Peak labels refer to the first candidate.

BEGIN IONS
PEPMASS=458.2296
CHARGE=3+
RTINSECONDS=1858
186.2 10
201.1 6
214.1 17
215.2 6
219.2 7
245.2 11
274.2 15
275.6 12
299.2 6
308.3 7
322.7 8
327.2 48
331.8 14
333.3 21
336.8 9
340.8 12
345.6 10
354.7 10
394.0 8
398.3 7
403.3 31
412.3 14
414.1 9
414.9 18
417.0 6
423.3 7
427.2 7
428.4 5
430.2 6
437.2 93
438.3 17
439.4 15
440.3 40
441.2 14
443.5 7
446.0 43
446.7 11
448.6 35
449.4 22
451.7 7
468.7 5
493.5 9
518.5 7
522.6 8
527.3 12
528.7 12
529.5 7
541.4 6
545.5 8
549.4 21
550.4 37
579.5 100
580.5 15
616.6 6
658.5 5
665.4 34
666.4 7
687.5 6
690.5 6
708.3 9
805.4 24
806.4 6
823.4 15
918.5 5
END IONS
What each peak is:
274.2 y2 +VR
437.2 y3 +Y
219.2 y3++
550.4 y4 +I
665.4 y5 +D
333.3 y5++
414.9 y6++ +Y
708.3 b6
354.7 b6++
823.4 b7 +D
412.3 b7++
468.7 b8++ +I
549.4 y9-H2O++
427.2 b4-NH3
527.3 b5-H2O
805.4 b7-H2O
403.3 b7-H2O++
918.5 b8-H2O
541.4 b9-H2O++
438.3 y3 isotope
666.4 y5 isotope
ID: EKGETYDIYVR - confident, 99%
Modified residues: none | Chemical formula: C61H93N15O21 | Calculated monoisotopic mass: 1371.6670 Da | Precursor error: -0.1 ppm | Backbone bonds with an ion: 5 of 10 | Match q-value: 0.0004 | Stretches of unproven order: E1-T5, V10-R11

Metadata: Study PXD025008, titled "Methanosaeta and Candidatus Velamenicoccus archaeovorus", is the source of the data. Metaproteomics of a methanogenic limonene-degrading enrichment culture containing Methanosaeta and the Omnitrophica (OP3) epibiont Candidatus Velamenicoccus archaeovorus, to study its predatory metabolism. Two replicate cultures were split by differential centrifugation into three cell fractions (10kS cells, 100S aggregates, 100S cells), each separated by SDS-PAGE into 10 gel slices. Recorded for this sample: run type: fraction series; organism: Methanosaeta and Candidatus Velamenicoccus archaeovorus (enrichment culture); material: cells; medium: methanogenic medium with limonene as carbon source; fraction: gel slice 01. The peptides result from digestion with trypsin. Instrument used: LTQ Orbitrap Velos. Fragmentation used: CID. Expect fragment mass errors of up to 0.5 m/z.